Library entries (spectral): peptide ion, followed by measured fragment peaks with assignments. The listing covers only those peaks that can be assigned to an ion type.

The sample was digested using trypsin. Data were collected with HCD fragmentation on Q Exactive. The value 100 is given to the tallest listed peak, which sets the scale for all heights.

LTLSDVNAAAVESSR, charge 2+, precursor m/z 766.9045
(175.119 20) = y(1),
(187.144 41) = a(2),
(197.128 37) = b(2)-H2O,
(201.123 7) = internal LS,
(215.139 42) = b(2),
(298.139 11) = internal LSD-H2O,
(310.213 28) = b(3)-H2O,
(316.150 16) = internal LSD,
(349.182 18) = y(3),
(417.196 9) = internal TLSD,
(478.222 27) = y(4),
(512.264 8) = b(5)-H2O,
(577.296 21) = y(5),
(648.333 37) = y(6),
(719.367 57) = y(7),
(790.405 47) = y(8),
(887.421 7) = y(9)-NH3,
(904.448 100) = y(9),
(1003.521 42) = y(10),
(1118.547 43) = y(11),
(1205.573 69) = y(12),
(1318.658 25) = y(13)
Reliability: 0.99

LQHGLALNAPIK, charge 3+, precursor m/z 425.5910
(110.071 22) = imm(H),
(129.102 24) = y(1)-H2O,
(130.087 25) = y(1)-NH3,
(147.113 54) = y(1),
(169.097 14) = internal AP,
(183.149 49) = internal PI-CO,
(195.088 17) = internal HG,
(211.144 26) = internal PI,
(228.133 10) = internal LN,
(260.196 17) = y(2),
(283.141 17) = internal NAP,
(308.170 16) = internal HGL,
(357.249 100) = y(3),
(379.207 31) = b(3),
(419.203 18) = b(4)-NH3,
(428.285 36) = y(4),
(436.231 19) = b(4),
(521.319 13) = a(5),
(525.302 25) = y(5)-NH3,
(542.329 63) = y(5),
(549.313 26) = b(5),
(592.356 11) = a(6),
(620.351 58) = b(6),
(655.414 17) = y(6),
(726.446 15) = y(7),
(733.431 11) = b(7)
Reliability: 0.99

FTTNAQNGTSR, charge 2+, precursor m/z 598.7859
(112.087 8) = imm(R-NH3),
(120.081 22) = imm(F),
(158.092 16) = y(1)-NH3,
(175.119 100) = y(1),
(221.128 16) = a(2),
(231.114 10) = b(2)-H2O,
(249.123 8) = b(2),
(420.221 8) = y(4),
(534.260 17) = y(5),
(662.327 16) = y(6),
(733.359 18) = y(7),
(847.406 15) = y(8),
(948.452 22) = y(9)
Reliability: 0.99

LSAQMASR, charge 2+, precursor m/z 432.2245
(131.081 11) = internal SA-CO,
(159.076 12) = internal SA,
(173.128 41) = a(2),
(175.119 31) = y(1),
(183.112 30) = b(2)-H2O,
(200.103 22) = internal AQ,
(201.123 34) = b(2),
(333.186 26) = y(3),
(464.227 66) = y(4),
(575.260 19) = y(5)-NH3,
(592.286 40) = y(5),
(663.323 94) = y(6),
(750.355 100) = y(7)
Reliability: 0.99

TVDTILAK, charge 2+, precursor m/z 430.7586
(129.102 19) = y(1)-H2O,
(130.086 7) = y(1)-NH3,
(147.113 14) = y(1),
(173.128 100) = a(2),
(200.139 3) = y(2)-H2O,
(201.123 12) = b(2),
(215.139 3) = internal TI,
(217.082 4) = internal DT,
(218.149 13) = y(2),
(312.154 18) = internal DTI-H2O,
(330.165 14) = internal DTI,
(331.233 12) = y(3),
(443.249 7) = internal DTIL,
(444.320 3) = y(4),
(545.361 6) = y(5),
(660.391 23) = y(6),
(759.457 3) = y(7)
Reliability: 0.99

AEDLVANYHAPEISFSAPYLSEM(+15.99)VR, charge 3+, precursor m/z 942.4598
(110.071 9) = imm(H),
(120.081 37) = imm(F),
(136.076 18) = imm(Y),
(173.092 15) = a(2),
(175.118 18) = y(1),
(201.087 17) = b(2),
(207.113 11) = internal SF-CO,
(233.128 25) = internal PY-CO,
(235.107 9) = internal SF,
(261.123 26) = internal PY,
(316.113 54) = b(3),
(401.201 17) = a(4),
(429.196 19) = b(4),
(486.207 9) = internal ANYH,
(505.752 30) = y(8)²⁺,
(528.266 15) = b(5),
(573.295 12) = y(5)-CH4SO,
(637.292 29) = y(5),
(686.380 10) = y(6)-CH4SO,
(750.381 37) = y(6),
(913.437 13) = y(7),
(946.498 100) = y(8)-CH4SO,
(1010.494 94) = y(8),
(1017.527 9) = y(9)-CH4SO,
(1081.520 16) = y(9),
(1084.506 21) = b(10),
(1104.568 16) = y(10)-CH4SO,
(1168.550 17) = y(10),
(1310.595 12) = b(12),
(1315.646 10) = y(11)
Reliability: 0.90